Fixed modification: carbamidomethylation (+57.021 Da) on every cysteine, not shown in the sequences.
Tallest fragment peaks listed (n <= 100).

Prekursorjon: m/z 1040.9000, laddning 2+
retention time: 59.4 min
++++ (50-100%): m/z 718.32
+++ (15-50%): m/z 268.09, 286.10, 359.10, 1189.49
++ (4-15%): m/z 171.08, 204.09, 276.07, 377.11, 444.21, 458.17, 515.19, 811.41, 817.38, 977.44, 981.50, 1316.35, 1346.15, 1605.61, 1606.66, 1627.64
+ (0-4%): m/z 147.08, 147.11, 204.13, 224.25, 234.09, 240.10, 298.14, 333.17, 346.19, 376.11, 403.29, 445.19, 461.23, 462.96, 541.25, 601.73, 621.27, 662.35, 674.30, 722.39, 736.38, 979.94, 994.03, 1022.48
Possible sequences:
* DCTVN(deam)GDEPDCVPCQEGK, confident, 99%
Modifications: deamidation on N5
Molecular formula: C80H125N23O36S3
Error: +1.7 ppm
Intensity explained: 59%
Taxon: Homo sapiens
Precursor neutral mass: 2079.785 Da
Peak annotations:
* 718.32 = y6
* 1189.49 = y10
* 359.10 = b3-H2O
* 1605.61 = y14
* 276.07 = b2
* 515.19 = int PCQE
* 458.17 = b4-H2O
* 377.11 = b3
* 817.38 = y7
* 444.21 = y4-NH3
* 621.27 = y5
* 461.23 = y4
* 204.13 = y2
* 333.17 = y3
* 147.11 = y1

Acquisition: The sample originates from Homo sapiens. The sample: material: colon mucosa biopsy (sigmoid); clinical group: ulcerative colitis (non-inflamed tissue); method: nanoLC C18, Q Exactive Plus, positive DDA, label-free. Proteins were proteolysed with trypsin. For these spectra the fragmentation method was HCD.